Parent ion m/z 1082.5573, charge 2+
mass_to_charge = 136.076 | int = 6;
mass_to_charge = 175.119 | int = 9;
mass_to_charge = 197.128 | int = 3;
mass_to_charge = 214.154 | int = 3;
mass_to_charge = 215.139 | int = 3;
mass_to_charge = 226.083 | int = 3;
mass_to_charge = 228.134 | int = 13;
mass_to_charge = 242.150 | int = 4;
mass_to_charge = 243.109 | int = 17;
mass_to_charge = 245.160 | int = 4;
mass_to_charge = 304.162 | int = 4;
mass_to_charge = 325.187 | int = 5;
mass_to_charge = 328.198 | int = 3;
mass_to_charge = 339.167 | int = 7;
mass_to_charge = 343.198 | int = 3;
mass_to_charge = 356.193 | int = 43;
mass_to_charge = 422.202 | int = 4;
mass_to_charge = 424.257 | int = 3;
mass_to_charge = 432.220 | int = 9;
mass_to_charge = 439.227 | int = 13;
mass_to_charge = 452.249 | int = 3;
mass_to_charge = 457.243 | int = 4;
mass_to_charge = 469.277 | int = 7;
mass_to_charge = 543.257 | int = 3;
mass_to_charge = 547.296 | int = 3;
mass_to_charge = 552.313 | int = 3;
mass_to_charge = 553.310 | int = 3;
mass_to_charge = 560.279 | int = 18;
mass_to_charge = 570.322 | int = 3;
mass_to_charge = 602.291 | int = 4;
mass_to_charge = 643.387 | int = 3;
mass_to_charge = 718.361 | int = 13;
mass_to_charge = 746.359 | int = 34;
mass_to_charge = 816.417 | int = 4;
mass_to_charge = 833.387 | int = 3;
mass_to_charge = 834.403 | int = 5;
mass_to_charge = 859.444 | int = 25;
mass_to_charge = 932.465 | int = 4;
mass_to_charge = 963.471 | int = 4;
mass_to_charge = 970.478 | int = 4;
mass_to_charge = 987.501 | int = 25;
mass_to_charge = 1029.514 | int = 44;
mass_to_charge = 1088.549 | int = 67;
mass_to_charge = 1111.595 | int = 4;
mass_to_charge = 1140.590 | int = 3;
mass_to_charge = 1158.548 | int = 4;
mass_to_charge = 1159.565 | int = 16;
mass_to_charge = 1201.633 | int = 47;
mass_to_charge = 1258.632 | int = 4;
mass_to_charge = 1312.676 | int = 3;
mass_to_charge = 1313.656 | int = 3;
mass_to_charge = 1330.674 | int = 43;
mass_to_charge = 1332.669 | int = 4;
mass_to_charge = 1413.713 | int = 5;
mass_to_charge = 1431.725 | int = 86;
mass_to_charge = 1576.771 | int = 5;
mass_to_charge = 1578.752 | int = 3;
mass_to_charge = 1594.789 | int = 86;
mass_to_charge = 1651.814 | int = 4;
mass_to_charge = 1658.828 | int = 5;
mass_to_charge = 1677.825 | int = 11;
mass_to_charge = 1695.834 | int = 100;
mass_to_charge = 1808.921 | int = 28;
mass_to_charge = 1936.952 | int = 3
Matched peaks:
* 1695.834 = y13
* 1431.725 = y11
* 1594.789 = y12
* 1088.549 = y8
* 1201.633 = y9
* 1330.674 = y10
* 356.193 = b3
* 746.359 = y5
* 1808.921 = y14
* 987.501 = y7
* 859.444 = y6
* 560.279 = y4
* 243.109 = NQ internal
* 228.134 = b2
* 1677.825 = y13-H2O
* 175.119 = y1
* 432.220 = y3
* 339.167 = b3-NH3
* 469.277 = b4
* 136.076 = immonium Y
* 1413.713 = y11-H2O
* 1576.771 = y12-H2O
* 325.187 = QLT-H2O internal
* 304.162 = y2
* 457.243 = NQLT internal
* 963.471 = b8
* 242.150 = QL internal
* 970.478 = y7-NH3
* 570.322 = b5
* 214.154 = QL-CO internal
* 543.257 = y4-NH3
* 197.128 = LT-H2O internal
* 452.249 = b4-NH3
* 1312.676 = y10-H2O
* 328.198 = a3
* 1313.656 = y10-NH3
* 215.139 = LT internal
* 343.198 = QLT internal
* 552.313 = b5-H2O
Peptide candidates:
  INQLTYTEITQLWQQER (99%)
Modifications: none; Chemical formula: C96H150N26O31; Monoisotopic mass: 2163.0960 Da; Error: +1.9 ppm; Explained intensity: 82%; Precursor neutral mass: 2163.100 Da; Residues whose order the peaks leave open: I1-N2

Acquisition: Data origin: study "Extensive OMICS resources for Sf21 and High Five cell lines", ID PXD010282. The study's record names Spodoptera frugiperda and Trichoplusia ni. Sample conditions: strain: High Five; material: cells; extract: tryptic peptides, high pH reversed-phase prefractionated; method: MaxQuant Andromeda peak list, HCD FTMS. Cleavage enzyme: trypsin. The peak lists were processed by MaxQuant, which moves fragments of known charge to their 1+ m/z.